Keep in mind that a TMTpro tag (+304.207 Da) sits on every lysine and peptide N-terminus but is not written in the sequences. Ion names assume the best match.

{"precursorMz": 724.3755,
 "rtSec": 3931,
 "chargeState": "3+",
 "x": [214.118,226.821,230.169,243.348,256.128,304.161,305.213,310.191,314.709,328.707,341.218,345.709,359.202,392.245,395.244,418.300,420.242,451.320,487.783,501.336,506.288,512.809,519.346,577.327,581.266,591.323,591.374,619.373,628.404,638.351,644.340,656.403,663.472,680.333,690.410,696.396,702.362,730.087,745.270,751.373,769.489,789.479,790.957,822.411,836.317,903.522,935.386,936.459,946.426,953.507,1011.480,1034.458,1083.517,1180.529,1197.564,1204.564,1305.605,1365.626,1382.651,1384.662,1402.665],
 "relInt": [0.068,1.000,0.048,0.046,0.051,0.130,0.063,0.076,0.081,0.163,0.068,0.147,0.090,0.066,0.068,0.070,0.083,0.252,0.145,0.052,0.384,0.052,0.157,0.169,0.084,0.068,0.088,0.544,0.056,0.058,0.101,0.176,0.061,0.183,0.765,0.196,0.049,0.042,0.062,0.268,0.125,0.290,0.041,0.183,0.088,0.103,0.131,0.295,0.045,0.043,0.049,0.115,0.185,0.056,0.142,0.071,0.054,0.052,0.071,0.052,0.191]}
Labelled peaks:
- 304.161: y2
- 581.266: y4
- 680.333: y5
- 751.373: y6
- 822.411: y7
- 936.459: y8
- 1083.517: y9
- 1197.564: y10
- 1382.651: y12
- 392.245: b1
- 506.288: b2
- 619.373: b3
- 690.410: b4
- 789.479: b5
- 903.522: b6
- 1180.529: y10-NH3
- 1365.626: y12-NH3
- 591.374: a3
- 214.118: internal-VN
- 305.213: intact tag
Ranking:
- SNLAVNANFNAAVNYER, probability 0.99
Modifications: only the fixed ones; Monoisotopic mass: 2170.1092 Da; Error: -2.1 ppm; Bond coverage: 14 of 16; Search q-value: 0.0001; Protein's organism: Bdellovibrio bacteriovorus; Neutral mass: 2170.105 Da; Residues the ladder does not order: N14-Y15, E16-R17

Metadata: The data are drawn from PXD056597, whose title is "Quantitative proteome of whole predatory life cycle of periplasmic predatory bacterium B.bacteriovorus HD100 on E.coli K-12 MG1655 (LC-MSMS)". Biological source: Bdellovibrio bacteriovorus HD100. The sample: strain: HD100 and K-12 MG1655; material: cell pellet; genotype: wild type; medium: Ca/HEPES buffer. enzyme=trypsin. The mass spectrometer used for acquisition was Orbitrap Fusion Lumos.